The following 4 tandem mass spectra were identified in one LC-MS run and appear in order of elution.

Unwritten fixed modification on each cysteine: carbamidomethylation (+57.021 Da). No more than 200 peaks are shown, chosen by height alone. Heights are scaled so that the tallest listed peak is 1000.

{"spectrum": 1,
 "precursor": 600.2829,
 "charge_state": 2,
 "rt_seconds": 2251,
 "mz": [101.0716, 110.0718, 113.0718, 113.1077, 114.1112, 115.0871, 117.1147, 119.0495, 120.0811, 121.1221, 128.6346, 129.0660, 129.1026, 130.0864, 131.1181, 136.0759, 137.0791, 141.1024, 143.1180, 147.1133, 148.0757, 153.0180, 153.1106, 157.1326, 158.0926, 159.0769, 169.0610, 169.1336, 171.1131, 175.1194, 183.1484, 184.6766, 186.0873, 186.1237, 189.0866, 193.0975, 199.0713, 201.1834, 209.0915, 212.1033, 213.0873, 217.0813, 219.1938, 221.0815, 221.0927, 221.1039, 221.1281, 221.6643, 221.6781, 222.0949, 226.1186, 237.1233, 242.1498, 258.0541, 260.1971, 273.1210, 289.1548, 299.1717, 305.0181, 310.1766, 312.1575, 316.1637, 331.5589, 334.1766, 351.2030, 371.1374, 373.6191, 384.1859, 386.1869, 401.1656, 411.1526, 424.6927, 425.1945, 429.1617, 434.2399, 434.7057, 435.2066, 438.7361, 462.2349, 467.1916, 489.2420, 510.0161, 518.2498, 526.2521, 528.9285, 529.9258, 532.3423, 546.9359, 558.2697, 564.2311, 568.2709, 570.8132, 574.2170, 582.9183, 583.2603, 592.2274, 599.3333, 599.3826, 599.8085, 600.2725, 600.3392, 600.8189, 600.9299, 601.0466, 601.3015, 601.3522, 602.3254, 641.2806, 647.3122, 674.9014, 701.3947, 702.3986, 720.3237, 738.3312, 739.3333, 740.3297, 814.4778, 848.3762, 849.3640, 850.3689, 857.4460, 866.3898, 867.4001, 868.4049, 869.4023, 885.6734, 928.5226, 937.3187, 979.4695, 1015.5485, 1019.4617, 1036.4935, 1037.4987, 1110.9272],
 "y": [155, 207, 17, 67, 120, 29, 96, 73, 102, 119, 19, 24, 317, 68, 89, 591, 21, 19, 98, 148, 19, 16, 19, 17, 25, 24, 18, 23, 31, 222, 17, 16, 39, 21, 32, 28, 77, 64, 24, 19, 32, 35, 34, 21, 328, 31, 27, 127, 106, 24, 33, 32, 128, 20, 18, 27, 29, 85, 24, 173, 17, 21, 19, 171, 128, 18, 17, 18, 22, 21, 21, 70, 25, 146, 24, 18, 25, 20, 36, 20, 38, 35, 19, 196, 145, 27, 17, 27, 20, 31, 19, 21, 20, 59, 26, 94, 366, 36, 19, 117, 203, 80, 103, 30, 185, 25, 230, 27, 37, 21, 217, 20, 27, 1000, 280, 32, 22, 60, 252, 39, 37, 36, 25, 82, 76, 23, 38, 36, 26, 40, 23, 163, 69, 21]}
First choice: YGLQPDSEYK, 99%
Molecular formula: C54H78N12O19 | Source protein: Collagen alpha-1(XIV) chain (COL14A1, Q05707)
Identified fragments: Q immonium at 101.0716, y1-18 at 129.1026, y1-17 at 130.0864, Y immonium at 136.0759, Y immonium 13C at 137.0791, internal GL-28 at 143.1180, y1 at 147.1133, internal GL at 171.1131, internal SE-28 at 189.0866, a2 at 193.0975, internal SE-18 at 199.0713, internal PD at 213.0873, internal SE at 217.0813, b2 at 221.0927, internal QP at 226.1186, internal LQ at 242.1498, internal GLQ at 299.1717, y2 at 310.1766, b3-18 at 316.1637, b3 at 334.1766, y7-18(2+) at 424.6927, y7-18(2+) 13C at 425.1945, internal PDSE at 429.1617, a4 at 434.2399, b4 at 462.2349, y4 at 526.2521, internal PDSEY at 592.2274, y5 at 641.2806, y6-18 at 720.3237, y6 at 738.3312, y6 13C at 739.3333, y6 13C2 at 740.3297, y7-18 at 848.3762, y7-17 at 849.3640, y7-17 13C at 850.3689, y7 at 866.3898, y7 13C at 867.4001, y8 at 979.4695, y9-17 at 1019.4617, y9 at 1036.4935, y9 13C at 1037.4987

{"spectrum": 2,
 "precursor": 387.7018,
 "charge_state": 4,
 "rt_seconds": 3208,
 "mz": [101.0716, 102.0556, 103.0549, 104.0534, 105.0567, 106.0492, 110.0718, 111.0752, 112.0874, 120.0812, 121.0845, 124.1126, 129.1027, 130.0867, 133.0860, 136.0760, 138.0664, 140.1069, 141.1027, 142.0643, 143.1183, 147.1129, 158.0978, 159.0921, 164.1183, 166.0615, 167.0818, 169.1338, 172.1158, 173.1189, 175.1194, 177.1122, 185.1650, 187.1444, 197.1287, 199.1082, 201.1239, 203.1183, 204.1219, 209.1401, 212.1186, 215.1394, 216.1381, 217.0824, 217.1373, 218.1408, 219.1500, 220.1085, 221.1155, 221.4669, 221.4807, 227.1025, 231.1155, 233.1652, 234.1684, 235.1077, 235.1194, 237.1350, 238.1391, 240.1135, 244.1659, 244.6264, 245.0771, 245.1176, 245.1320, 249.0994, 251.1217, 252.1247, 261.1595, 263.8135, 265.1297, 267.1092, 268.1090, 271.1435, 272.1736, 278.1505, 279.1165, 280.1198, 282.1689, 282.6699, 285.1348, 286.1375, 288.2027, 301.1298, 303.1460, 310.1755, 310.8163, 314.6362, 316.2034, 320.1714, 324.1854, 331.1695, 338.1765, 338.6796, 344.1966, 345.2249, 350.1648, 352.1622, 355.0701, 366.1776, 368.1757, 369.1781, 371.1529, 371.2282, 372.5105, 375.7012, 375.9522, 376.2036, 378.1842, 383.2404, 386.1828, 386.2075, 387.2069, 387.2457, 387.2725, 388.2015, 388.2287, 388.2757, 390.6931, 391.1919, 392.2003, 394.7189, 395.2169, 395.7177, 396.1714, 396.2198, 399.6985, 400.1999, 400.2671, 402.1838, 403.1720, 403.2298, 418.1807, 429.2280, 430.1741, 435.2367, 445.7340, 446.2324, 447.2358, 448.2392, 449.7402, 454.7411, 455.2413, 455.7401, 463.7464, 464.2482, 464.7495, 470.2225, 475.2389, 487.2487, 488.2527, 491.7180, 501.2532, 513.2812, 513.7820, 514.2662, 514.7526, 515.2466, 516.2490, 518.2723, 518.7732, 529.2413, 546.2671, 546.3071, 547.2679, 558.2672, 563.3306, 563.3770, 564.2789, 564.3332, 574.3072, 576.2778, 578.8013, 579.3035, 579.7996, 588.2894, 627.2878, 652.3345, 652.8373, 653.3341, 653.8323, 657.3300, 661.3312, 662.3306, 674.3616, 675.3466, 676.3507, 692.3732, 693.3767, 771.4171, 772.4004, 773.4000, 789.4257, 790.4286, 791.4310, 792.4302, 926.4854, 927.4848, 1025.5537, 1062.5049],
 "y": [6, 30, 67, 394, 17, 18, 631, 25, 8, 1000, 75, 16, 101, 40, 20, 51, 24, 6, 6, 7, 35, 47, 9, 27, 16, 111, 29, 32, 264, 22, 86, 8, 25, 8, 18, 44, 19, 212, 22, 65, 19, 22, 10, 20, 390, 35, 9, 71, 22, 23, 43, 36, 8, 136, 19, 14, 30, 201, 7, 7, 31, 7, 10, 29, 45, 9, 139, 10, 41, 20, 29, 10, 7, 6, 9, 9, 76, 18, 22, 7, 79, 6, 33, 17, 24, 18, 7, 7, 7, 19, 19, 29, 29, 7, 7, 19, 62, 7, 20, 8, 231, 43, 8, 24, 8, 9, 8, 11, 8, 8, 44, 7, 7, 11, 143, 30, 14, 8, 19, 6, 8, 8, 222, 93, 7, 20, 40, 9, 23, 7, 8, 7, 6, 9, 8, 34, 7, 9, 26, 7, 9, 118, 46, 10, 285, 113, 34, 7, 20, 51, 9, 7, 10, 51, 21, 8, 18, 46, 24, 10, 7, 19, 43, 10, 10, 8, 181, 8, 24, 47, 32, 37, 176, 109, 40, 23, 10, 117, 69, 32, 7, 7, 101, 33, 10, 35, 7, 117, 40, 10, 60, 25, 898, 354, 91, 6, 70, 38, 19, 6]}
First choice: MLFMVHPEYRPK, 99%
Molecular formula: C72H110N18O16S2 | Source protein: Casein kinase II subunit beta (CSNK2B, P67870)
Identified fragments: E immonium at 102.0556, M immonium at 104.0534, M immonium 13C at 105.0567, H immonium at 110.0718, H immonium 13C at 111.0752, R-17 immonium at 112.0874, F immonium at 120.0812, F immonium 13C at 121.0845, y1-18 at 129.1027, y1-17 at 130.0867, Y immonium at 136.0760, y1 at 147.1129, internal PE-28 at 199.1082, internal VH-28 at 209.1401, a2 at 217.1373, a2 13C at 218.1408, internal PE at 227.1025, internal MV at 231.1155, internal LF-28 at 233.1652, internal LF-28 13C at 234.1684, internal HP at 235.1194, internal VH at 237.1350, internal VH 13C at 238.1391, y2 at 244.1659, b2 at 245.1320, internal FM-28 at 251.1217, internal FM-28 13C at 252.1247, internal LF at 261.1595, y6(3+) at 263.8135, internal FM at 279.1165, internal FM 13C at 280.1198, y4(2+) at 282.1689, y4(2+) 13C at 282.6699, internal YR at 320.1714, y5-17(2+) at 338.1765, y5-17(2+) 13C at 338.6796, internal MVH at 368.1757, internal MVH 13C at 369.1781, internal FMV at 378.1842, y3-17 at 383.2404, b3 at 392.2003, y6(2+) at 395.2169, y6(2+) 13C at 395.7177, y6(2+) 13C2 at 396.2198, y3 at 400.2671, y7-18(2+) at 454.7411, y7-18(2+) 13C at 455.2413, y7-18(2+) 13C2 at 455.7401, y7(2+) at 463.7464, y7(2+) 13C at 464.2482, y7(2+) 13C2 at 464.7495, y8(2+) at 513.2812, y8(2+) 13C at 513.7820, internal FMVH at 515.2466, internal FMVH 13C at 516.2490, internal PEYR at 546.2671, y4-17 at 546.3071, internal PEYR 13C at 547.2679, y4 at 563.3306, y4 13C at 564.3332, y9(2+) at 578.8013, y9(2+) 13C at 579.3035, y10(2+) at 652.3345, y10(2+) 13C at 652.8373, y10(2+) 13C2 at 653.3341, y10(2+) 13C3 at 653.8323, y5-18 at 674.3616, y5-17 at 675.3466, y5-17 13C at 676.3507, y5 at 692.3732, y5 13C at 693.3767, y6-18 at 771.4171, y6-17 at 772.4004, y6-17 13C at 773.4000, y6 at 789.4257, y6 13C at 790.4286, y6 13C2 at 791.4310, y6 13C3 at 792.4302, y7 at 926.4854, y7 13C at 927.4848, y8 at 1025.5537

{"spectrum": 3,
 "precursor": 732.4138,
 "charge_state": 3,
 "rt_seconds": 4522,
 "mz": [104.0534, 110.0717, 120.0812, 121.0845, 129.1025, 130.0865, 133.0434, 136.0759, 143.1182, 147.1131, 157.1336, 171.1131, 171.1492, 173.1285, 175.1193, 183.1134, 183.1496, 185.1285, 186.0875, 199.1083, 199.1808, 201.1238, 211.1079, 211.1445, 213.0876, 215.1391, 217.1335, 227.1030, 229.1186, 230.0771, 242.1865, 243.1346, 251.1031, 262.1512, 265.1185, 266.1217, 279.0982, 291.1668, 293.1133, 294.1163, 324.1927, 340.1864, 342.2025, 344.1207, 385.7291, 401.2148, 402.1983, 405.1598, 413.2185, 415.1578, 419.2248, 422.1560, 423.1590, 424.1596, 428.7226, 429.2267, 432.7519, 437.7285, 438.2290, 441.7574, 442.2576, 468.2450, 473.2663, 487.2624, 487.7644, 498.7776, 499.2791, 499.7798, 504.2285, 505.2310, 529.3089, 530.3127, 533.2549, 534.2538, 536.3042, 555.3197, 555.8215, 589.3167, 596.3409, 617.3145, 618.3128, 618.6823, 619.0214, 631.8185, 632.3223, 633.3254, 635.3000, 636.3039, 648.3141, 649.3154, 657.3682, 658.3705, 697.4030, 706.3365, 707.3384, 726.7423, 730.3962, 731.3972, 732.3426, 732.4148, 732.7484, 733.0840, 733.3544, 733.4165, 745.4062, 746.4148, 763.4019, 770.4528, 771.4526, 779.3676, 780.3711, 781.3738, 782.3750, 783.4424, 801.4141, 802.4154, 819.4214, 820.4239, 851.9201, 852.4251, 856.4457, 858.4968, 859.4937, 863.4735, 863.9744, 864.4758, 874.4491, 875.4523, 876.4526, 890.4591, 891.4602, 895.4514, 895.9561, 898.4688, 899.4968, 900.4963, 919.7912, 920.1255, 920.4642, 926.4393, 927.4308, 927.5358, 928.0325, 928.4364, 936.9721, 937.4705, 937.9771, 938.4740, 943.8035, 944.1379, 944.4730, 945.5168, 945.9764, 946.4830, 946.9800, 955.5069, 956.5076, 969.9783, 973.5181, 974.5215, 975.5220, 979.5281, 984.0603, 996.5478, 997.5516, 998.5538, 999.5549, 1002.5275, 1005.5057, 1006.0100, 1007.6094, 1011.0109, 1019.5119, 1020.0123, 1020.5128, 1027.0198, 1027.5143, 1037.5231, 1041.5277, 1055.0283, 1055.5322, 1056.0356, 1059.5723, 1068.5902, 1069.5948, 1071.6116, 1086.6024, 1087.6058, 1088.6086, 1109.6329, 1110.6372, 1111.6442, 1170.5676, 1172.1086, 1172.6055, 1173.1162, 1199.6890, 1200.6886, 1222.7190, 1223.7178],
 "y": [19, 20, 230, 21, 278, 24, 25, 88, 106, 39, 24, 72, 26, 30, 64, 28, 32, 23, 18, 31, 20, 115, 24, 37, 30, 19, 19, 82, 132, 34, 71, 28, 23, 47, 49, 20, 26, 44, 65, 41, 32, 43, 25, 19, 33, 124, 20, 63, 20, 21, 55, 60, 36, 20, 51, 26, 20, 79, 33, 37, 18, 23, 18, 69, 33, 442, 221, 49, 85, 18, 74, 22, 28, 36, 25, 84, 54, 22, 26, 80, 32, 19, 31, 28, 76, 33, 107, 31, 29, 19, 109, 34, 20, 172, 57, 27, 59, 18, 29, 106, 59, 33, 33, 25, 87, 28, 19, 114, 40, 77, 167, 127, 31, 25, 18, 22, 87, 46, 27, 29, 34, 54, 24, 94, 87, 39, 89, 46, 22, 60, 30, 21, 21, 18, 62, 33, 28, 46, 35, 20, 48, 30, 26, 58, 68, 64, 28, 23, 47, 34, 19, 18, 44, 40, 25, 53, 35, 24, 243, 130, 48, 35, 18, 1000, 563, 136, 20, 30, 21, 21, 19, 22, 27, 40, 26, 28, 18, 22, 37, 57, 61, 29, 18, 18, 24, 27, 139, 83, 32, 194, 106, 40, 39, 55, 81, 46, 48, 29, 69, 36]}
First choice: EVIKPFCVILPEIQKPER, 99%
Molecular formula: C101H167N25O27S | Source protein: Protein transport protein Sec61 subunit alpha isoform 1 (SEC61A1, P61619)
Identified fragments: F immonium at 120.0812, F immonium 13C at 121.0845, C(cam) immonium at 133.0434, y1 at 175.1193, internal LP-28 at 183.1496, internal PE-28 at 199.1083, a2 at 201.1238, b2-18 at 211.1079, internal LP at 211.1445, internal EI-28 at 215.1391, internal PE at 227.1030, b2 at 229.1186, internal IK at 242.1865, internal EI at 243.1346, b3-18 at 324.1927, internal LPE at 340.1864, b3 at 342.2025, y6(2+) at 385.7291, y3 at 401.2148, internal PFC at 405.1598, b7-18(2+) at 428.7226, b7-18(2+) 13C at 429.2267, b7(2+) at 437.7285, b7(2+) 13C at 438.2290, internal PEIQ at 468.2450, b8(2+) at 487.2624, b8(2+) 13C at 487.7644, y8(2+) at 498.7776, y8(2+) 13C at 499.2791, y8(2+) 13C2 at 499.7798, internal PFCV at 504.2285, internal PFCV 13C at 505.2310, y4 at 529.3089, y4 13C at 530.3127, internal KPFC at 533.2549, y9(2+) at 555.3197, y9(2+) 13C at 555.8215, internal PEIQK at 596.3409, internal PFCVI at 617.3145, internal PFCVI 13C at 618.3128, y15(3+) at 618.6823, y15(3+) 13C at 619.0214, y5 at 657.3682, y5 13C at 658.3705, prec-17(3+) at 726.7423, internal PFCVIL at 730.3962, internal PFCVIL 13C at 731.3972, prec(3+) at 732.4148, prec(3+) 13C at 732.7484, prec(3+) 13C2 at 733.0840, prec(3+) 13C3 at 733.4165, y6 at 770.4528, y6 13C at 771.4526, b7-18 at 856.4457, y14(2+) at 863.4735, y14(2+) 13C at 863.9744, y14(2+) 13C2 at 864.4758, b7 at 874.4491, b7 13C at 875.4523, b7 13C2 at 876.4526, y7 at 899.4968, y7 13C at 900.4963, a8 at 945.5168, b8-18 at 955.5069, b8-18 13C at 956.5076, b8 at 973.5181, b8 13C at 974.5215, b8 13C2 at 975.5220, y8-17 at 979.5281, y16(2+) at 984.0603, y8 at 996.5478, y8 13C at 997.5516, y8 13C2 at 998.5538, y8 13C3 at 999.5549, b9-18 at 1068.5902, b9-18 13C at 1069.5948, b9 at 1086.6024, b9 13C at 1087.6058, b9 13C2 at 1088.6086, y9 at 1109.6329, y9 13C at 1110.6372, y9 13C2 at 1111.6442, b10 at 1199.6890, b10 13C at 1200.6886, y10 at 1222.7190, y10 13C at 1223.7178

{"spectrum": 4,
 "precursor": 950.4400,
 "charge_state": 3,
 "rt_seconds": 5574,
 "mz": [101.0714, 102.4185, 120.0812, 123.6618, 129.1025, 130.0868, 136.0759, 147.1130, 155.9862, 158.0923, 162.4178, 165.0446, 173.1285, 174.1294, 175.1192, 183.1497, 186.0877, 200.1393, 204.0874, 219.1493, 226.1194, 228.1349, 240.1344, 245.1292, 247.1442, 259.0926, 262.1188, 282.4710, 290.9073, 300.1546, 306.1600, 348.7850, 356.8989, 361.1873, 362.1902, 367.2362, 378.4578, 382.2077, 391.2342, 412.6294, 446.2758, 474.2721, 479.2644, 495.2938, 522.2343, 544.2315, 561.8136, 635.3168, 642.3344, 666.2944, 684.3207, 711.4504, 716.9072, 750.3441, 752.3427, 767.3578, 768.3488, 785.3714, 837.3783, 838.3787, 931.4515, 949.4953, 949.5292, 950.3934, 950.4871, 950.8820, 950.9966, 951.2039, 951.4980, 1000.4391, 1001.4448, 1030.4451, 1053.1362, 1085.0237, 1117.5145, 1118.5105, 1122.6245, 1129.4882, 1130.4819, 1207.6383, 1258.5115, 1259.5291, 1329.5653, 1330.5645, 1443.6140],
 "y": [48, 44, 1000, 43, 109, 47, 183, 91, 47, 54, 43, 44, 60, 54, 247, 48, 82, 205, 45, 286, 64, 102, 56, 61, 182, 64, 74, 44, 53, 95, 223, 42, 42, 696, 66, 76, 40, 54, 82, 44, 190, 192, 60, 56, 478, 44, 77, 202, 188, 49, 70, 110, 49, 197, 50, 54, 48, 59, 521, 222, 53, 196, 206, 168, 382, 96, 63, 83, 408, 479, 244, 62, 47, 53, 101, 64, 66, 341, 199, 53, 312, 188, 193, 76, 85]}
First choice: FVNLPTENELTFNAEEYSDISEMR with an M+1 precursor, 90%
Molecular formula: C124H186N30O45S | Source protein: Nck-associated protein 1 (NCKAP1, Q9Y2A7)
Identified fragments: F immonium at 120.0812, Y immonium at 136.0759, y1-17 at 158.0923, y1 at 175.1192, internal NA at 186.0877, internal NL-28 at 200.1393, a2 at 219.1493, internal NL at 228.1349, b2 at 247.1442, internal EE at 259.0926, internal FN at 262.1188, y2 at 306.1600, b3 at 361.1873, b3 13C at 362.1902, a4 at 446.2758, b4 at 474.2721, y4 at 522.2343, y5 at 635.3168, internal PTENEL at 684.3207, y6 at 750.3441, y7 at 837.3783, y7 13C at 838.3787, y8 at 1000.4391, y8 13C at 1001.4448, y9 at 1129.4882, y9 13C at 1130.4819, y11 at 1329.5653, y11 13C at 1330.5645, y12 at 1443.6140

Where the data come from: Species of origin: Homo sapiens. Conditions of this sample: material: kidney tissue; method: LC-MS/MS, Q Exactive HF. Ion dissociation was performed by HCD.